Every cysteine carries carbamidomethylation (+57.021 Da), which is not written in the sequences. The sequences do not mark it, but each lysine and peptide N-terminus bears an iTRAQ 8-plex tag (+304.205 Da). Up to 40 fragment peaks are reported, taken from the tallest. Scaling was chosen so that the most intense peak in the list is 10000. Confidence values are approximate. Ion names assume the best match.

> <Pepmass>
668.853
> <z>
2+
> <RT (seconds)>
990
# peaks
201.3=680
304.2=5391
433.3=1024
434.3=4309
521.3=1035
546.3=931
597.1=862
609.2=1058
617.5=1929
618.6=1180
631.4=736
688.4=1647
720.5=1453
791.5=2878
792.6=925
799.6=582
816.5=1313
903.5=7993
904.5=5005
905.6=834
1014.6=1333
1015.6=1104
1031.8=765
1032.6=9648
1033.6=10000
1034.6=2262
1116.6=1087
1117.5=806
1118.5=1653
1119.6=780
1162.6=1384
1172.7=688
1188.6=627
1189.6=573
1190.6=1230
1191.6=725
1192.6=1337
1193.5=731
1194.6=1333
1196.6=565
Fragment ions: y(2) = 304.2; y(3) = 433.3; b(1) = 434.3; b(2) = 521.3; y(4) = 546.3; y(5) = 617.5; b(3)-H2O = 631.4; y(6) = 688.4; b(4) = 720.5; b(5) = 791.5; b(5) M+1 = 792.6; y(7)-NH3 = 799.6; y(7) = 816.5; y(8) = 903.5; b(7) = 1033.6; b(7) M+1 = 1034.6; b(8) = 1162.6
Best candidate: ESQAALEER
Chance of being right: 99%
Alternatives: -
Mods: only the fixed ones
Molecular formula: C48[13C]7H93N16[15N]O21
Theoretical neutral mass: 1335.6937 Da
Explained intensity: 57%
Source protein: Protein O-GlcNAcase (Oga, Q8VIJ5)
Residues: 5-13
Order not shown by the fragments: none

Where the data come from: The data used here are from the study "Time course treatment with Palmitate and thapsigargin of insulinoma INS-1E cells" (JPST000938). Species of origin: Rattus rattus. Experimental condition: material: INS-1E insulinoma cells; strain: INS-1E. Digested with trypsin. Instrument: LTQ Orbitrap Velos, CID. The fragment scans are low resolution (about ±0.5 m/z).